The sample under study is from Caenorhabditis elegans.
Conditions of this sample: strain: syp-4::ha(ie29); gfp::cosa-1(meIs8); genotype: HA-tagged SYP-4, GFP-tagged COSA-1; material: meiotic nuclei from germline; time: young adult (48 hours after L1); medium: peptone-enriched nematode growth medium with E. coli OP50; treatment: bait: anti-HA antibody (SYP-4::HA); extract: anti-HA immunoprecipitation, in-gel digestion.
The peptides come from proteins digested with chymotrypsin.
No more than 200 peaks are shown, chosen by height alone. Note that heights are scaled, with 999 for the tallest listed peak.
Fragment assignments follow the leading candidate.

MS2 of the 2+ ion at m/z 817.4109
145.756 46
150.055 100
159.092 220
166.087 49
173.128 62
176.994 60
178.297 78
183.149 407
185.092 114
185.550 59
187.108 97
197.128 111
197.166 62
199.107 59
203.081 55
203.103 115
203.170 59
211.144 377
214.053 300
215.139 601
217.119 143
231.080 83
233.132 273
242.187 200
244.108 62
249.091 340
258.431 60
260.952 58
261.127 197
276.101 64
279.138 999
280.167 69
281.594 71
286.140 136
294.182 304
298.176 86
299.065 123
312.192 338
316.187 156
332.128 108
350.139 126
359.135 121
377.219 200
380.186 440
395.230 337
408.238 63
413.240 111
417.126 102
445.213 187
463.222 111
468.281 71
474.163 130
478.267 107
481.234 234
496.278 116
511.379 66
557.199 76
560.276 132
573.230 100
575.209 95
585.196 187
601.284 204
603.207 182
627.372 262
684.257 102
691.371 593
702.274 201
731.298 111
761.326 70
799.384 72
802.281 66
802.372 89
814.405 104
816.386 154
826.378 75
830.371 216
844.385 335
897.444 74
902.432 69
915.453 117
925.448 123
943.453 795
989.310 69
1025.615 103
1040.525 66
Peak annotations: 159.092 [W immonium] | 215.139 [y2-CH4SO] | 242.187 [b2] | 261.127 [y2-H2O] | 279.138 [y2] | 294.182 [internal PIT-H2O] | 312.192 [internal PIT] | 316.187 [y3-CH4SO] | 332.128 [internal TTM(+15.99)-H2O] | 350.139 [internal TTM(+15.99)] | 359.135 [internal DGW] | 380.186 [y3] | 413.240 [internal PITT] | 417.126 [internal EDDG] | 463.222 [y4-H2O] | 474.163 [internal DDGW] | 481.234 [y4] | 560.276 [internal PITTM(+15.99)] | 601.284 [b5] | 627.372 [y6-CH4SO] | 691.371 [y6] | 816.386 [a7] | 826.378 [b7-H2O] | 844.385 [b7] | 915.453 [a8] | 925.448 [b8-H2O] | 943.453 [b8]
Putative peptide: LKEDDGWVPITTM(+15.99)L (almost certain)
Elemental formula: C73H116N16O24S
Theoretical neutral mass: 1632.8069 Da
Mass error: +0.2 ppm
Matched intensity: 51%
Cleavages seen: 7 of 13
Organism: Caenorhabditis elegans
Neutral mass: 1632.807 Da